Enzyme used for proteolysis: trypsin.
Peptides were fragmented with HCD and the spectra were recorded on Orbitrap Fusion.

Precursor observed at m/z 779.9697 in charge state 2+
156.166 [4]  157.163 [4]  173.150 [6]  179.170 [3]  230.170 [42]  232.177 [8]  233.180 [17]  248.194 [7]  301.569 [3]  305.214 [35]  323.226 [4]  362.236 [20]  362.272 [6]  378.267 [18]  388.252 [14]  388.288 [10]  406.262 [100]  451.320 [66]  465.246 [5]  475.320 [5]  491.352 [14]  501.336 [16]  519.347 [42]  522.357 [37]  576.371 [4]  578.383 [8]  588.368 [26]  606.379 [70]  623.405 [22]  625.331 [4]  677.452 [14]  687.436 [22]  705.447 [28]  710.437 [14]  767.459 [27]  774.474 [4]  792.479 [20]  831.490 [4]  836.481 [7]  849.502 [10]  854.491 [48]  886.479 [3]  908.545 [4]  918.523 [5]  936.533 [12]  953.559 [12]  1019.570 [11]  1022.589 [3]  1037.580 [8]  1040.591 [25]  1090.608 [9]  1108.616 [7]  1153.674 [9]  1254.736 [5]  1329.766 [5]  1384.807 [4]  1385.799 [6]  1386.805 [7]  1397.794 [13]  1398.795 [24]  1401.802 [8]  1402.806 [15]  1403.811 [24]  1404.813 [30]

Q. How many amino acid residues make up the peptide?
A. Peptide length = 10 residues.

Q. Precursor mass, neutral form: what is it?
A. The calculation (m/z − 1.00728) × 2 returns 1557.925 Da.

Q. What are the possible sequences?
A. [TMTpro]-TISVSGSTAK[TMTpro] - 99%

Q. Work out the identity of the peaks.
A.
305.214  tag ion
378.267  a1
406.262  b1
451.320  y1
491.352  a2
501.336  b2-H2O
519.347  b2
522.357  y2
578.383  a3
588.368  b3-H2O
606.379  b3
623.405  y3
677.452  a4
687.436  b4-H2O
705.447  b4
710.437  y4
767.459  y5
774.474  b5-H2O
792.479  b5
831.490  b6-H2O
836.481  y6-H2O
849.502  b6
854.491  y6
918.523  b7-H2O
936.533  b7
953.559  y7
1019.570  b8-H2O
1022.589  y8-H2O
1037.580  b8
1040.591  y8
1090.608  b9-H2O
1108.616  b9
1153.674  y9

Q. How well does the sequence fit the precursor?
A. A theoretical m/z of 779.9684 puts the error at +1.6 ppm.

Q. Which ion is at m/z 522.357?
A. That peak, m/z 522.357, is y2: the last 2 residues (AK), charge 1+.

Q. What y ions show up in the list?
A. y1, y2, y3, y4, y5, y6, y7, y8 and y9.